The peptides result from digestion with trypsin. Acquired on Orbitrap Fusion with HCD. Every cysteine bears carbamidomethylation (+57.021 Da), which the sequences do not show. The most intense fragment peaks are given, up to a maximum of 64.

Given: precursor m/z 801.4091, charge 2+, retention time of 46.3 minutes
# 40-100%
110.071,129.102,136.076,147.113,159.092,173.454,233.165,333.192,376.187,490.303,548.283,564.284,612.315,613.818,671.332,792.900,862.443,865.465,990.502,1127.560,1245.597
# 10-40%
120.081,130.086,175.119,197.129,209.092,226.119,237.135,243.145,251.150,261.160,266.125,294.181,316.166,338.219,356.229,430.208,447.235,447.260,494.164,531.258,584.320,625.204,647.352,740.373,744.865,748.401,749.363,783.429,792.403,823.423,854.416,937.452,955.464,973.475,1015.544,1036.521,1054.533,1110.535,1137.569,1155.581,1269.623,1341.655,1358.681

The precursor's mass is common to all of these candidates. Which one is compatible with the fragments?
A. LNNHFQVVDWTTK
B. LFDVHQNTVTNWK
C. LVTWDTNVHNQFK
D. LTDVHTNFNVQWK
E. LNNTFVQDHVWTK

B

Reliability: 99%
Assignments:
- H immonium, 110.071
- F immonium, 120.081
- y1-H2O, 129.102
- y1-NH3, 130.086
- y1, 147.113
- W immonium, 159.092
- a2, 233.165
- internal VH, 237.135
- b2, 261.160
- internal HQ, 266.125
- y2-NH3, 316.166
- y2, 333.192
- b3, 376.187
- y3-NH3, 430.208
- y3, 447.235
- y4-NH3, 531.258
- y4, 548.283
- y9++, 564.284
- a5, 584.320
- b5, 612.315
- y10++, 613.818
- y5, 647.352
- y11++, 671.332
- b6, 740.373
- y12++, 744.865
- y6, 748.401
- prec-H2O++, 792.403
- prec-NH3++, 792.900
- b7, 854.416
- y7, 862.443
- b8-H2O, 937.452
- b8, 955.464
- y8-NH3, 973.475
- y8, 990.502
- b9-H2O, 1036.521
- b9, 1054.533
- y9-NH3, 1110.535
- y9, 1127.560
- b10-H2O, 1137.569
- b10, 1155.581
- b11, 1269.623
- y11, 1341.655